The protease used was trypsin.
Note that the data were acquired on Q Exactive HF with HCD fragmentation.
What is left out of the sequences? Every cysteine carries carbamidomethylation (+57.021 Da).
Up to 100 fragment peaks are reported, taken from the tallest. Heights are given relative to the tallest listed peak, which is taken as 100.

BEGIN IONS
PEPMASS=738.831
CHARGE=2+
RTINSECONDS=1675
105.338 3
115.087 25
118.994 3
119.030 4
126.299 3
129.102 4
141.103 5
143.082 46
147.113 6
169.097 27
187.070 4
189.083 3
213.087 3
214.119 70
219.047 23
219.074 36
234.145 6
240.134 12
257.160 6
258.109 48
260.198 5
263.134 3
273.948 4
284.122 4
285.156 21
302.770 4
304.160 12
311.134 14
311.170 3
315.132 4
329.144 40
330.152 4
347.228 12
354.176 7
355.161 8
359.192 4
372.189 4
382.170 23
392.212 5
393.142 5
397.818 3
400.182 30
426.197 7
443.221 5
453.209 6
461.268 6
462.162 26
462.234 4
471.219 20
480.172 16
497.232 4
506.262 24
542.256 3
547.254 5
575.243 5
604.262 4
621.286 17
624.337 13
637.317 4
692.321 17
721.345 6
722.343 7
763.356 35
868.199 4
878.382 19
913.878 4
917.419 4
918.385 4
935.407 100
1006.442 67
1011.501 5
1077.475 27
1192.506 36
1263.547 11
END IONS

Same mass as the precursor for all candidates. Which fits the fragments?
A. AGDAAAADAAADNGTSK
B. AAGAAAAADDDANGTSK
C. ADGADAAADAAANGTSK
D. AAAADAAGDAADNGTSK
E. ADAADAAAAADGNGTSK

Final answer: D, AAAADAAGDAADNGTSK. Matched b and y ions stand at 8 for A, 6 for B, 6 for C, 19 for D and 7 for E.

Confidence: near certain, 99%
Fragment ions: y1 147.113; y2 234.145; y4 392.212; y5 506.262; y6 621.286; y7 692.321; y8 763.356; y9 878.382; y10 935.407; y11 1006.442; y12 1077.475; y13 1192.506; y14 1263.547; b2 143.082; b3 214.119; b4 285.156; b5 400.182; b6 471.219; b7 542.256; y1-H2O 129.102; y6-NH3 604.262; y10-NH3 918.385; b5-H2O 382.170; b6-H2O 453.209; a2 115.087; a4 257.160; a5 372.189; a6 443.221; int AD 187.070; int AAD 258.109; int DAAG 315.132; int AAAD 329.144